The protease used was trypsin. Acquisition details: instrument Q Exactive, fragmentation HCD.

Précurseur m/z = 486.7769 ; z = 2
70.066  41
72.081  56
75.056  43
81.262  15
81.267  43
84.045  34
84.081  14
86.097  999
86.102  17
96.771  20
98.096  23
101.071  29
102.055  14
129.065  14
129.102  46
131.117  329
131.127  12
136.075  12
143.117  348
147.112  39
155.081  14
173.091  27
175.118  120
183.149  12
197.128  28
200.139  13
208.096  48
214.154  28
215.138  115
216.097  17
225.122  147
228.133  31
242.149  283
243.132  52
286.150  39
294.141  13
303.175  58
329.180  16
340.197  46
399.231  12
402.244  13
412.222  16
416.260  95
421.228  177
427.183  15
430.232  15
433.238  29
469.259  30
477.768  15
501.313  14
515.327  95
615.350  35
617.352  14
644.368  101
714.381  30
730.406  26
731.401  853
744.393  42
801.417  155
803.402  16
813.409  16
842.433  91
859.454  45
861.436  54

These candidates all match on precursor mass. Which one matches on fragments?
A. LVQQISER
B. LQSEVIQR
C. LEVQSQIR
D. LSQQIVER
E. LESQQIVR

The answer is B. Matching b and y ions: 3 for A, 10 for B, 5 for C, 5 for D and 5 for E.

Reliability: very high
Assignments: imm(V) at 72.081 | imm(E-H2O) at 84.045 | imm(L/I) at 86.097 | imm(Q) at 101.071 | imm(E) at 102.055 | y1 at 175.118 | a2 at 214.154 | int(QS) at 216.097 | b2-NH3 at 225.122 | b2 at 242.149 | y2-NH3 at 286.150 | y2 at 303.175 | b3 at 329.180 | y3-NH3 at 399.231 | y3 at 416.260 | y7-H2O++ at 421.228 | y7++ at 430.232 | precursor-H2O++ at 477.768 | y4 at 515.327 | y5 at 644.368 | y6-NH3 at 714.381 | y6 at 731.401 | y7-NH3 at 842.433 | y7 at 859.454